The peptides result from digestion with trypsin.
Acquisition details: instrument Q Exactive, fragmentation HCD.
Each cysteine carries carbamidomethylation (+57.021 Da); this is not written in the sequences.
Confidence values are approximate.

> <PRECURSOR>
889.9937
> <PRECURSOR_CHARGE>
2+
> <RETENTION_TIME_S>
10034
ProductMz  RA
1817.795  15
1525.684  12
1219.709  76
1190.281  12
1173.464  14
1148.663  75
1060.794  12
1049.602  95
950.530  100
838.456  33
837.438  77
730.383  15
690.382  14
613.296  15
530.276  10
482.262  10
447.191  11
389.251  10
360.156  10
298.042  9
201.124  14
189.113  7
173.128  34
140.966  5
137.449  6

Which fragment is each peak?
{"y3": 389.251, "y6": 690.382, "y7": 837.438, "y8": 950.530, "y9": 1049.602, "y10": 1148.663, "y11": 1219.709, "b2": 201.124, "b4": 447.191, "b7": 730.383, "b6-H2O": 613.296, "a2": 173.128, "int MDL": 360.156}

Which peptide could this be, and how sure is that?
- TVMDLAVVLFETATLR (0.99)

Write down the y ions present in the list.
y3, y6, y7, y8, y9, y10 and y11.

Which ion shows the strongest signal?
m/z 950.530: y8, the last 8 residues (LFETATLR), charge 1+.

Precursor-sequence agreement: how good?
Against the calculated m/z of 889.9897, the error is +4.5 ppm.